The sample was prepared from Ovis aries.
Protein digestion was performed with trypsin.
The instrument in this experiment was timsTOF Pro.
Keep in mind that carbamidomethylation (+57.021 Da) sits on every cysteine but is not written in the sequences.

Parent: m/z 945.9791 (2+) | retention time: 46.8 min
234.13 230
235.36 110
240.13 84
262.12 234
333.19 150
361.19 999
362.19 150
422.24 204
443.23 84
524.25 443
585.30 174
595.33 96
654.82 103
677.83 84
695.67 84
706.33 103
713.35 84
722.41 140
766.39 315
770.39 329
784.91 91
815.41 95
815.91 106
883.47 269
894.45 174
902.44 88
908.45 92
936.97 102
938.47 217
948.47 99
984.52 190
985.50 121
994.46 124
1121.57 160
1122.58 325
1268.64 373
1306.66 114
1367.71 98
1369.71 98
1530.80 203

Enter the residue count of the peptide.
Residues: 15.

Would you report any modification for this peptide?
Negative.

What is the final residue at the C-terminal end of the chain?
K (lysine).

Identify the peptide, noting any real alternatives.
1. NFVYVFHTLGQYFQK: 99%

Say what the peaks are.
361.19: b3, 524.25: b4, 1268.64: y10, 770.39: b6, 883.47: y7, 262.12: b2, 422.24: y3, 1530.80: y12, 984.52: y8, 585.30: y4, 1121.57: b9, 333.19: a3, 1306.66: b11, 815.91: y13^2+i, 936.97: precursor-H2O^2, 1367.71: y11, 815.41: y13^2, 713.35: y5